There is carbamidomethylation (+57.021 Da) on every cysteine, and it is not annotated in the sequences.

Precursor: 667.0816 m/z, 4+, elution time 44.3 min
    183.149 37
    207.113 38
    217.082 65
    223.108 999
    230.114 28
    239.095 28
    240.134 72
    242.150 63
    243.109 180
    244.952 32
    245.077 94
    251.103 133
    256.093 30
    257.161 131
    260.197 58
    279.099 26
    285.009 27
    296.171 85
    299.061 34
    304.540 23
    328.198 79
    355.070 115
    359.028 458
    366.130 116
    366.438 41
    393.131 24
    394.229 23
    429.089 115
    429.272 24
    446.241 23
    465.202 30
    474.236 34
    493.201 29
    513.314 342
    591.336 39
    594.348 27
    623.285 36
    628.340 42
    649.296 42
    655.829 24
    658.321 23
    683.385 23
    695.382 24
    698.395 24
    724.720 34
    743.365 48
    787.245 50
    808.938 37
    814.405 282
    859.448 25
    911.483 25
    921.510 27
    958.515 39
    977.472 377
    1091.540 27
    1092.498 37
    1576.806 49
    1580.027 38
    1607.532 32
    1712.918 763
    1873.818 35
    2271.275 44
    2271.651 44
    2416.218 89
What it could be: {"SYDEGSGEKPYGHALVVGIDRYPR": "probable"}
Modifications: none
Calculated mass: 2664.2932 Da
Precursor error: +1.5 ppm
Matched intensity: 38%
Species: Schistosoma mansoni
Measured neutral mass: 2664.297 Da
Stretches of unproven order: S1-Y2, E4-K9, P10-G12, H13-A14, L15-D20, R21-R24
Annotated peaks:
223.108: a2
251.103: b2
296.171: y4 2+
366.130: b3
446.241: internal-KPYG
591.336: y4
594.348: y10 2+
698.395: y12 2+
859.448: y7-NH3
958.515: y8-NH3
1712.918: y15

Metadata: The sample was prepared from Schistosoma mansoni. Digest: trypsin.